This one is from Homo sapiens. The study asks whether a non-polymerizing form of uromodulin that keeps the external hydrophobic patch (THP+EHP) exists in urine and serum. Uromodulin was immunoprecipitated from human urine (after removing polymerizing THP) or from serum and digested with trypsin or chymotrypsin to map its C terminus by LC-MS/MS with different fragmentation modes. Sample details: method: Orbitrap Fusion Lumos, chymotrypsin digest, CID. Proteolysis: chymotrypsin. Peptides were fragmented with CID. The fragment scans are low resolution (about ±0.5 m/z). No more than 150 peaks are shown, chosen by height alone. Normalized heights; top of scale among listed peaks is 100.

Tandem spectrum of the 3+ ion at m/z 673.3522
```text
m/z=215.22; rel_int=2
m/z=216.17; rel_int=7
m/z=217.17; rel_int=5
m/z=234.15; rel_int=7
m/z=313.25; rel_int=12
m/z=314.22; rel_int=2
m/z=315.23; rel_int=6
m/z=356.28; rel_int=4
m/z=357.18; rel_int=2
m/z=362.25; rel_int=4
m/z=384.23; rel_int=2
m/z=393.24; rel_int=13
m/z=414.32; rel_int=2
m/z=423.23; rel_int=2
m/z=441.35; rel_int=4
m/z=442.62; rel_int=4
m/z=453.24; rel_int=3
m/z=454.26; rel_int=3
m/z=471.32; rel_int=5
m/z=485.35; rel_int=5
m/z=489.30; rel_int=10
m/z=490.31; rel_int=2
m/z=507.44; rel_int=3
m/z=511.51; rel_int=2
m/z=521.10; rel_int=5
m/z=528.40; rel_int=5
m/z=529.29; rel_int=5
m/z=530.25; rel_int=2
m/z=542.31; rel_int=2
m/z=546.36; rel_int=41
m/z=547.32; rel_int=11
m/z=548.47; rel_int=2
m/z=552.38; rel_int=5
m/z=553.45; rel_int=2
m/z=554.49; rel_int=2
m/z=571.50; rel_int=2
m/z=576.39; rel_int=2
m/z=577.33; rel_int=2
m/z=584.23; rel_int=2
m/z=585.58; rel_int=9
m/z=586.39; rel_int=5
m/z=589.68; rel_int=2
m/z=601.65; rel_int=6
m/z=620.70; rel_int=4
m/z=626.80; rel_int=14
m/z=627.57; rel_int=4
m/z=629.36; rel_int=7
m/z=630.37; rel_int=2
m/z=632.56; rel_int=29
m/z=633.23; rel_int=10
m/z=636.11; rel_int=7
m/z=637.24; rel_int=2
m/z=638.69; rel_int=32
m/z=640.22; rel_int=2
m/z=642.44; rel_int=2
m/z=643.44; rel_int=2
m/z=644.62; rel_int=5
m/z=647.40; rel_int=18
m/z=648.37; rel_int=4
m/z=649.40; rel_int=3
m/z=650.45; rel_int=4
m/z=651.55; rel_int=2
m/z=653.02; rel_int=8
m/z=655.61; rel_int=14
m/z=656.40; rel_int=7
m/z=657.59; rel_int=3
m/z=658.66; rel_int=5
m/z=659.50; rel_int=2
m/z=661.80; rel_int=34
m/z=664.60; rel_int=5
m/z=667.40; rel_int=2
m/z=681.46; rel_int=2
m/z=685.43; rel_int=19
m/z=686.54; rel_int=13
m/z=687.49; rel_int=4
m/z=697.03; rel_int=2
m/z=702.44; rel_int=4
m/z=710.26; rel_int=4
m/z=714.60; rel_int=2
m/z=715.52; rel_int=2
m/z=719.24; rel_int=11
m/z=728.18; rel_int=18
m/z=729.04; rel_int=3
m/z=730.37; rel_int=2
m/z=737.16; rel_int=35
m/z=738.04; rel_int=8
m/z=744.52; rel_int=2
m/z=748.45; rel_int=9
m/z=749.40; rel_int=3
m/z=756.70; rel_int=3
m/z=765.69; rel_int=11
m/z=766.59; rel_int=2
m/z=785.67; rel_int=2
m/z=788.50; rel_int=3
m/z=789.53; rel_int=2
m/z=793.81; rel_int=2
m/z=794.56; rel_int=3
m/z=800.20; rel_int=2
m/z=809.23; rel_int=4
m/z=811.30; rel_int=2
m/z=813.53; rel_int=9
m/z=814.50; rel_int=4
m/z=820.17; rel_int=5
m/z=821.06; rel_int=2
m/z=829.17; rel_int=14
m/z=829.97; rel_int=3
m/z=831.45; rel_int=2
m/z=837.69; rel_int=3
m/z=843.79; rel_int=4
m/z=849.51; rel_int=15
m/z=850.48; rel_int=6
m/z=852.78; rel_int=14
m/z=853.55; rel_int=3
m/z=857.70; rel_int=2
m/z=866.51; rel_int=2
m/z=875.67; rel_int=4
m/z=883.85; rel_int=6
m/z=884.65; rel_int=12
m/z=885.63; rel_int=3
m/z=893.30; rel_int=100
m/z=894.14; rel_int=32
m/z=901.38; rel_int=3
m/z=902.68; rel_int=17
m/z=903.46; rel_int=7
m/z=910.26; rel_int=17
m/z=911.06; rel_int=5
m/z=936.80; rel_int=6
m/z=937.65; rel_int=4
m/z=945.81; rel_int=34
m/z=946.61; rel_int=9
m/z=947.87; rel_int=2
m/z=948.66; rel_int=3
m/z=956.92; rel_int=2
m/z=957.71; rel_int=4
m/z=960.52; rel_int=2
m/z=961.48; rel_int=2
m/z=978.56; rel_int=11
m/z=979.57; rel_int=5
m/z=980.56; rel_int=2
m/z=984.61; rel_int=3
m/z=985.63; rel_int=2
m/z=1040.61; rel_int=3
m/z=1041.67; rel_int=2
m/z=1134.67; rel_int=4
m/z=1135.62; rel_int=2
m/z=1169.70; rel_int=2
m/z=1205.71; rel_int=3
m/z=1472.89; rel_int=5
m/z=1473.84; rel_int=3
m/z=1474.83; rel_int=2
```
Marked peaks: 234.15 y2 | 315.23 b3 | 362.25 y3 | 384.23 b4-H2O | 489.30 b5 | 490.31 b5 isotope | 546.36 y5 | 547.32 y5 isotope | 585.58 b12++ | 629.36 y6-H2O | 638.69 b19+++ | 647.40 y6 | 648.37 y6 isotope | 685.43 b7 | 728.18 b15-H2O++ | 737.16 b15++ | 748.45 y7 | 749.40 y7 isotope | 765.69 y15++ | 813.53 b8 | 814.50 b8 isotope | 829.17 b17++ | 849.51 y8 | 850.48 y8 isotope | 852.78 y17++ | 866.51 b9-H2O | 884.65 b9 | 885.63 b9 isotope | 893.30 b18++ | 910.26 y18++ | 945.81 y19++ | 960.52 y9-H2O | 978.56 y9 | 979.57 y9 isotope | 1040.61 b11 | 1134.67 y11 | 1135.62 y11 isotope | 1169.70 b12 | 1205.71 y12 | 1472.89 b15 | 1473.84 b15 isotope
ID: KADSSPVKAGVETTTPSKQS (prob. 99%)
PTMs: none
Elemental formula: C84H144N24O33
Calculated mass: 2017.0328 Da
Bonds covered: 15 of 19
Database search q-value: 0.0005
Peptide ends: one end was not made by the enzyme
Stretches of unproven order: P6-V7, G10-V11, P16-S17